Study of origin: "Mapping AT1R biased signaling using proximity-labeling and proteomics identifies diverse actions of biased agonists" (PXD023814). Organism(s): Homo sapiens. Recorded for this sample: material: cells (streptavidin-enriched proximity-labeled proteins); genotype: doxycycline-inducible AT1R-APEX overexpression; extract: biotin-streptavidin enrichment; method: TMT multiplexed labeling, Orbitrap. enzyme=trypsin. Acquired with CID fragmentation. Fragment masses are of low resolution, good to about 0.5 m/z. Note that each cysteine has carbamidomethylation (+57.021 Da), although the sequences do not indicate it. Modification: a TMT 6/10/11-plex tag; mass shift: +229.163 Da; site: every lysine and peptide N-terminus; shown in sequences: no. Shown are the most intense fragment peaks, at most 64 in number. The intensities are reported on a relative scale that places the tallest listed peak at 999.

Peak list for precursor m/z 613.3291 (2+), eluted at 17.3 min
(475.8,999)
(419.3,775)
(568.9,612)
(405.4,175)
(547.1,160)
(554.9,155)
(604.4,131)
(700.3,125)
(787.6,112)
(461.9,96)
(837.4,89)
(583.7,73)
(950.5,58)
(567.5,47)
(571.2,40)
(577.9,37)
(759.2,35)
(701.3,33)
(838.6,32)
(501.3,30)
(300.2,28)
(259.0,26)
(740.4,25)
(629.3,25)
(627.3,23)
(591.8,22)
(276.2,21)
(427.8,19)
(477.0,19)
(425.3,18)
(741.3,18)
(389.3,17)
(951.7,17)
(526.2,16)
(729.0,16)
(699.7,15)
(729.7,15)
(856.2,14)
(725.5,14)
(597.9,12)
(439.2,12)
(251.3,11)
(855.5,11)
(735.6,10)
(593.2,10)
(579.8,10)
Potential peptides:
- AAEQAHLWA | confident
Modifications: only the fixed ones; Elemental formula: C53[13C]4H85N14[15N]O15; Theoretical neutral mass: 1224.6454 Da; Error: -1.4 ppm; Explained intensity: 69%; Bond coverage: 6 of 8; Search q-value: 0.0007
Fragment assignments:
(475.8,999) b7++
(419.3,775) b6++
(568.9,612) b8++
(405.4,175) unknown
(547.1,160) unknown
(554.9,155) unknown
(604.4,131) precursor-H2O++
(700.3,125) b5
(787.6,112) unknown
(461.9,96) unknown
(837.4,89) b6
(583.7,73) unknown
(950.5,58) b7
(567.5,47) unknown
(571.2,40) unknown
(577.9,37) unknown
(759.2,35) unknown
(701.3,33) b5 isotope
(838.6,32) unknown
(501.3,30) b3
(300.2,28) unknown
(259.0,26) y2-NH3
(740.4,25) unknown
(629.3,25) b4
(627.3,23) unknown
(591.8,22) unknown
(276.2,21) y2
(427.8,19) unknown
(477.0,19) unknown
(425.3,18) unknown
(741.3,18) unknown
(389.3,17) unknown
(951.7,17) unknown
(526.2,16) unknown
(729.0,16) unknown
(699.7,15) unknown
(729.7,15) unknown
(856.2,14) unknown
(725.5,14) unknown
(597.9,12) unknown
(439.2,12) unknown
(251.3,11) unknown
(855.5,11) unknown
(735.6,10) unknown
(593.2,10) unknown
(579.8,10) unknown